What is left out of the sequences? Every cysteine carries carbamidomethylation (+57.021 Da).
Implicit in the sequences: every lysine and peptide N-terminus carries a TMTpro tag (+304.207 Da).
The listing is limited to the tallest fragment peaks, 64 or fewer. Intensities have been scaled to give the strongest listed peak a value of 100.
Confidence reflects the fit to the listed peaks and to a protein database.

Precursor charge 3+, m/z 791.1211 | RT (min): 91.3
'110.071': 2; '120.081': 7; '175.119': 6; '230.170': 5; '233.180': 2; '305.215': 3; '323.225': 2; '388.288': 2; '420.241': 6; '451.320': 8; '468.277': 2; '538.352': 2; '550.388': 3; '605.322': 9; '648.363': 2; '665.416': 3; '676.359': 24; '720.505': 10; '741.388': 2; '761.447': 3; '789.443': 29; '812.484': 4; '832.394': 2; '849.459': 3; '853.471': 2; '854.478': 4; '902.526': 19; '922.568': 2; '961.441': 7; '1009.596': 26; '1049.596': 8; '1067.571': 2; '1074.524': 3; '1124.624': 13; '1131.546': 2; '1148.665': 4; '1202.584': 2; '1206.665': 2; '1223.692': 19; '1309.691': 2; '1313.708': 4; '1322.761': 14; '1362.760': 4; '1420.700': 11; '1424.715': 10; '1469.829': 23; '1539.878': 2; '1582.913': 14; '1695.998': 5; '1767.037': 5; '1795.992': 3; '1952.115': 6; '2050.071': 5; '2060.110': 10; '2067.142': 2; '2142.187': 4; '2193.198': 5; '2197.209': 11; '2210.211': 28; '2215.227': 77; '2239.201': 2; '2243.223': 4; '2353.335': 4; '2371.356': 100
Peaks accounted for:
- y1, 175.119
- y3, 720.505
- y5, 922.568
- y6, 1009.596
- y7, 1124.624
- y8, 1223.692
- y9, 1322.761
- y10, 1469.829
- y11, 1582.913
- y12, 1695.998
- y13, 1767.037
- y15, 1952.115
- b1, 420.241
- b3, 605.322
- b4, 676.359
- b5, 789.443
- b6, 902.526
- b7, 1049.596
- b8, 1148.665
- b10, 1362.760
- y8-17, 1206.665
- b14-17, 2067.142
- a4, 648.363
- a5, 761.447
- prec, 2371.356
- imm F, 120.081
- intact tag, 305.215
Call: DGQAIIFVVDSSDKLR, probability 0.99
Modified residues: only the fixed ones
Formula: C93[13C]14H177N23[15N]4O32
Calculated mass: 2370.3404 Da
Precursor mass error: +0.4 ppm
Bond coverage: 12 of 15
Residues the ladder does not order: G2-Q3, S12-D13, K14-L15

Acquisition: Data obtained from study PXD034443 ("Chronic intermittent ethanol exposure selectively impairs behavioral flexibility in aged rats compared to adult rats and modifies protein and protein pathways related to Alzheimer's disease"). Derived from Rattus norvegicus. Sample details: material: hippocampus; time: young adult (8 weeks old at start); tmt mix: ethanol gavage and water gavage rats; fraction: 5. enzyme=trypsin. The data come from Q Exactive HF.